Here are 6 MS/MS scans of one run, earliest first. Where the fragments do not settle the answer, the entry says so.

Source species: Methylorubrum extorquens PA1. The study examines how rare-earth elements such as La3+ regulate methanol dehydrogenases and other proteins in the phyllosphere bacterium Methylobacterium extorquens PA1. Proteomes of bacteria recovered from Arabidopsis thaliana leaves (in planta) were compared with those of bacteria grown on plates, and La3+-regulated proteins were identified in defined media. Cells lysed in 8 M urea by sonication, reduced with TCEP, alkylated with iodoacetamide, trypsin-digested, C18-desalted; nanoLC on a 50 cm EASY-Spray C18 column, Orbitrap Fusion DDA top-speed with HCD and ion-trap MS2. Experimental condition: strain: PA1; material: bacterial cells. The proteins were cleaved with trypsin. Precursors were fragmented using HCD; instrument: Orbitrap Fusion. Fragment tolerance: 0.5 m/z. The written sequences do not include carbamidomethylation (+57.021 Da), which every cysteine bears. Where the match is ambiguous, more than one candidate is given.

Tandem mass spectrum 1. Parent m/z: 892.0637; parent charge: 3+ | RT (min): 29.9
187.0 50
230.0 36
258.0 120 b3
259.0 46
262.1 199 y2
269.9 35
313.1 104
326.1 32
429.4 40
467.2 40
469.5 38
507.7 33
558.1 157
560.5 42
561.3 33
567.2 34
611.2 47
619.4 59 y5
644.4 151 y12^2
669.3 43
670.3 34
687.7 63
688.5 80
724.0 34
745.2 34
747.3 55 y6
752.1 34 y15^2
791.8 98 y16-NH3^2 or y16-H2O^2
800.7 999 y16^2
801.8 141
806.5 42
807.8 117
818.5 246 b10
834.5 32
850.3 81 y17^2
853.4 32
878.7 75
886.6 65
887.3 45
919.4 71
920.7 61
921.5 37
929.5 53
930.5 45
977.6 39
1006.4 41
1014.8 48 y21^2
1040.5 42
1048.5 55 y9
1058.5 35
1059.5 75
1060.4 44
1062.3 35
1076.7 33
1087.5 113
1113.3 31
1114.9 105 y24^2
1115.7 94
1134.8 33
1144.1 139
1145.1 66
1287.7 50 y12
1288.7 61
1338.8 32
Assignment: AGEMGGGSGNTGVPGASPAAEGN[+0.9840]KNQDSR (fairly high, 95%)
Molecular formula: C104H168N36O45S

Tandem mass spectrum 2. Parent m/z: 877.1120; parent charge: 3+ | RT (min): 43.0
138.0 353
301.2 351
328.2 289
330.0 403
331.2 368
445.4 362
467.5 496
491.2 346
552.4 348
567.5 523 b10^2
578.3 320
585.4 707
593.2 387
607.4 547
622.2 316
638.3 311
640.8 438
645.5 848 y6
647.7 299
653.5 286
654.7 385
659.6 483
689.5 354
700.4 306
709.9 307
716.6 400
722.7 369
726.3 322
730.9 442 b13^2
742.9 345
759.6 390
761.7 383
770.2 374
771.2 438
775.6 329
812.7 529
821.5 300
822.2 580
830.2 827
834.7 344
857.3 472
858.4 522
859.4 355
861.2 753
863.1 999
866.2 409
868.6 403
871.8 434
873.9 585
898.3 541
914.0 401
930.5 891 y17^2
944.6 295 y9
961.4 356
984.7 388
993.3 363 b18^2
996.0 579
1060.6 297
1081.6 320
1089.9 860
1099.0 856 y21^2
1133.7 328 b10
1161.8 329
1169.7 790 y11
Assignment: [+43.0058]-VYKGAAHPHEAQQPQALDVGSLNR (very low, 35%); something else (medium, 65%)

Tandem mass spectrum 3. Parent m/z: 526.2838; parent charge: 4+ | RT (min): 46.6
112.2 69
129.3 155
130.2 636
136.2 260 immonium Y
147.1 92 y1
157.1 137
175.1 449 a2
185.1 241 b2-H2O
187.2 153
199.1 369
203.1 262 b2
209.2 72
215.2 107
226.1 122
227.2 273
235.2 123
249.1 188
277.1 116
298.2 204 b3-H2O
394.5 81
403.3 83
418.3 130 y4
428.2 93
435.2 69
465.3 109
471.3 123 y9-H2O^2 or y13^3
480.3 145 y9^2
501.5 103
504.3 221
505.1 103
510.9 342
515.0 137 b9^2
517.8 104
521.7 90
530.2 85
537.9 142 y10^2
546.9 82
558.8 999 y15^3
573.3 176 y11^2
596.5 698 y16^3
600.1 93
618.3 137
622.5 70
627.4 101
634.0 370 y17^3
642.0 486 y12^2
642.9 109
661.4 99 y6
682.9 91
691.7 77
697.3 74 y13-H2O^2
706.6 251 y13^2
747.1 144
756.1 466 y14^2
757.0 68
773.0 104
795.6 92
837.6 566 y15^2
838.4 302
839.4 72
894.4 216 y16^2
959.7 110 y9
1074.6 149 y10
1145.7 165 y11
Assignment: TTLLYVEHAN[+0.9840]GQIKDGTLK (high, 98%)
Molecular formula: C93H152N24O31

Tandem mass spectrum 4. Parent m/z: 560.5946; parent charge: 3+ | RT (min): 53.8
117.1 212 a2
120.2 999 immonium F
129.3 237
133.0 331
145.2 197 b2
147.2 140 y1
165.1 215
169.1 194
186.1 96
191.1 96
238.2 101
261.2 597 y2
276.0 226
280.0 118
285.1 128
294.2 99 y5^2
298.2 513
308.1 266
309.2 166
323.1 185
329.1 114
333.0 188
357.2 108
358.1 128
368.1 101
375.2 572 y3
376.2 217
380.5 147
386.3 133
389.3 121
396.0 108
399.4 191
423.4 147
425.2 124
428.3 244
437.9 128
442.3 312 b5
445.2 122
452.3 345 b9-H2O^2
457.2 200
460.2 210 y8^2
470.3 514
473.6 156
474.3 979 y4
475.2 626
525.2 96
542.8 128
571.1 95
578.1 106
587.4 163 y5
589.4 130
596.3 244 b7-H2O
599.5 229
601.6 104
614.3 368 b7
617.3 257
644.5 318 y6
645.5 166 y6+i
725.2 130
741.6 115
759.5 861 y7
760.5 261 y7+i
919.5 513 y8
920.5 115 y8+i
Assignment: GSPAETAFCN[+0.9840]GLVNNK (fairly high, 95%)
Molecular formula: C70H110N20O26S

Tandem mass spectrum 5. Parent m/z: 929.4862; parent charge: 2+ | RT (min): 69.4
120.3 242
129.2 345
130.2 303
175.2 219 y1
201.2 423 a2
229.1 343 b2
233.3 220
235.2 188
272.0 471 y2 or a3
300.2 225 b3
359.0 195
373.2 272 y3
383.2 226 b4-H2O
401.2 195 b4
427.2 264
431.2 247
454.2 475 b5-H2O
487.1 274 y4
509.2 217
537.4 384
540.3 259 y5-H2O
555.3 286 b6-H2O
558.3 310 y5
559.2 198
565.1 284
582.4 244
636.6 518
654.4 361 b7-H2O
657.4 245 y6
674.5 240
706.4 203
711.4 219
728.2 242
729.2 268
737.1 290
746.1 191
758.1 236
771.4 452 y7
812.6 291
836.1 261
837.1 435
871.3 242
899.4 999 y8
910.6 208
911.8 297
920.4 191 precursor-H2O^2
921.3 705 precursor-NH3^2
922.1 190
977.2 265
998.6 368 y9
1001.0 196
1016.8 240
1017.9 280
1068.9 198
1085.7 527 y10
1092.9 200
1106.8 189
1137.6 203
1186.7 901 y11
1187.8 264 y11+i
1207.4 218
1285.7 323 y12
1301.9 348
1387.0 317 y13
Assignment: N[+0.9840]LATATVTSVQNVANTPR (high, 99%)
Molecular formula: C77H132N24O29

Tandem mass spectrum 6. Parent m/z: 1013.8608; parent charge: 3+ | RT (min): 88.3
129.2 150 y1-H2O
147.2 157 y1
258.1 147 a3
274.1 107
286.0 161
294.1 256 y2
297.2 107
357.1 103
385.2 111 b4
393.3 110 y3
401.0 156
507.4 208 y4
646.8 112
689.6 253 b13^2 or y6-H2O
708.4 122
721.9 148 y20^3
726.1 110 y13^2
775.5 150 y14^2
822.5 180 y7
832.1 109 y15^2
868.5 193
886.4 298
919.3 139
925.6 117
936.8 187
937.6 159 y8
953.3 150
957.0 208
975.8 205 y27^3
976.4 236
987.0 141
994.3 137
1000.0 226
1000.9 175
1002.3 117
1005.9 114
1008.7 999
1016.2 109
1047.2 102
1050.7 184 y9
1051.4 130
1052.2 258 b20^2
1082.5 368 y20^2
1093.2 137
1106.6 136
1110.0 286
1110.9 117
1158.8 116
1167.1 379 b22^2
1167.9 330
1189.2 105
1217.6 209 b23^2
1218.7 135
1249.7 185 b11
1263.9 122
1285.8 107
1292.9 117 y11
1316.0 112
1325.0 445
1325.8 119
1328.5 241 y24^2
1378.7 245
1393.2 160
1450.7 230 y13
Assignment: N[+0.9840]GIVYTLDRTDGALVSANKLDDTVNVFK (fairly high, 90%)
Molecular formula: C133H215N35O46